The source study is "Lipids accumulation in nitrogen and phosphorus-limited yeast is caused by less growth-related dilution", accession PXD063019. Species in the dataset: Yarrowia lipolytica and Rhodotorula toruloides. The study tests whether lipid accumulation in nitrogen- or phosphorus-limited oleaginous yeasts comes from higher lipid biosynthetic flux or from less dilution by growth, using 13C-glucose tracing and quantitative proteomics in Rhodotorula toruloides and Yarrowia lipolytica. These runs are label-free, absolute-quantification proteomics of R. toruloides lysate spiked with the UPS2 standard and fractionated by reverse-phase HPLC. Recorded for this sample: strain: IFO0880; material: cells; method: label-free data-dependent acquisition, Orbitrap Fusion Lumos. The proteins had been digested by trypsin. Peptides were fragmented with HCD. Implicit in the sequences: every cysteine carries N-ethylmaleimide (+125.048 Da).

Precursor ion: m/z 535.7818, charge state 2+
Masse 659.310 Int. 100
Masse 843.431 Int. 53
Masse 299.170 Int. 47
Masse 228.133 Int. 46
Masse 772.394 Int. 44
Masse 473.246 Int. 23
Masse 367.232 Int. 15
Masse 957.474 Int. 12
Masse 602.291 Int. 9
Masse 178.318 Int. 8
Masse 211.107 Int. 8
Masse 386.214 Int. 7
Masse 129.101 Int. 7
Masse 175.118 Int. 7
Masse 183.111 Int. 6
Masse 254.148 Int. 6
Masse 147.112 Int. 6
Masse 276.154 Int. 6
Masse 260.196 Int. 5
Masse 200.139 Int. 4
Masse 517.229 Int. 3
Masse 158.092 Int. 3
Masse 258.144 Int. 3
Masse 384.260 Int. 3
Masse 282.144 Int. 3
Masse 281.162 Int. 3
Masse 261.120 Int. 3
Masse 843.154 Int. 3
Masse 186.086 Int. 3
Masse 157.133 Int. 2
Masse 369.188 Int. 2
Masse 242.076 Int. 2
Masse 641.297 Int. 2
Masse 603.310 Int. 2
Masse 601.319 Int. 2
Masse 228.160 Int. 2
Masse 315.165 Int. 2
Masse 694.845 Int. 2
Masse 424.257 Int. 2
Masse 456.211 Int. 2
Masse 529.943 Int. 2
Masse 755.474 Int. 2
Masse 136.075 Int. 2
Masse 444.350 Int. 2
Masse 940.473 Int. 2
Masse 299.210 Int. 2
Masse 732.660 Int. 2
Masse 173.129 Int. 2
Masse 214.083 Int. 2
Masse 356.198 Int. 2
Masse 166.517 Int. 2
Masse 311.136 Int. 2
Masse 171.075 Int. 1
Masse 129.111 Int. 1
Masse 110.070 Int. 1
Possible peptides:
1. LNALGESPNR (prob. 99%)
Theoretical neutral mass: 1069.5516 Da; Precursor error: -2.4 ppm; Matched intensity: 76%; Bond coverage: 8 of 9; Measured neutral mass: 1069.549 Da; Residues whose order the peaks leave open: P8-N9
Annotated peaks:
y1-NH3: 158.09
y1: 175.12
int NA: 186.09
a2: 200.14
b2-NH3: 211.11
b2: 228.13
b3-H2O: 281.16
b3-NH3: 282.14
b3: 299.17
y3-NH3: 369.19
y3: 386.21
y4: 473.25
y5: 602.29
y6-H2O: 641.30
y6: 659.31
y7: 772.39
y8: 843.43
y9: 957.47